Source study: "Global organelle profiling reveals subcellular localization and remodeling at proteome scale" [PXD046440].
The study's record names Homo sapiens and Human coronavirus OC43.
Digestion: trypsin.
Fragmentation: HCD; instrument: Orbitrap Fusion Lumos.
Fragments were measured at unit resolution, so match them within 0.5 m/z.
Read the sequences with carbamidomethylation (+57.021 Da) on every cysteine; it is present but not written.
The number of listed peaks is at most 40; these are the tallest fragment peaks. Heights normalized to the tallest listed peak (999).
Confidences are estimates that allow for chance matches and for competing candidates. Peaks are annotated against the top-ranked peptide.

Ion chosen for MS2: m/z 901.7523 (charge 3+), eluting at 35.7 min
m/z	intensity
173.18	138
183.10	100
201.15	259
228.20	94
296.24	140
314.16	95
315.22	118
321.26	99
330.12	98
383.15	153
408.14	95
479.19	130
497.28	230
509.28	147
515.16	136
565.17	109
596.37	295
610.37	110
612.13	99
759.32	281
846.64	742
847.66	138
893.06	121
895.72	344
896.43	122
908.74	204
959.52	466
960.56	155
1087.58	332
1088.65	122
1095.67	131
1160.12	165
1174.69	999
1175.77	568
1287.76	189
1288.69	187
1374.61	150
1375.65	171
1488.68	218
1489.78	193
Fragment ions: y13 at 1374.61, b6 at 596.37, y2-NH3 at 314.16, a5 at 497.28, precursor-H2O+++ at 895.72
Match: VAPPCAGGTECAGTCAGAGRLESAARR
Reliability: 0.30
Neutral mass: 2702.235 Da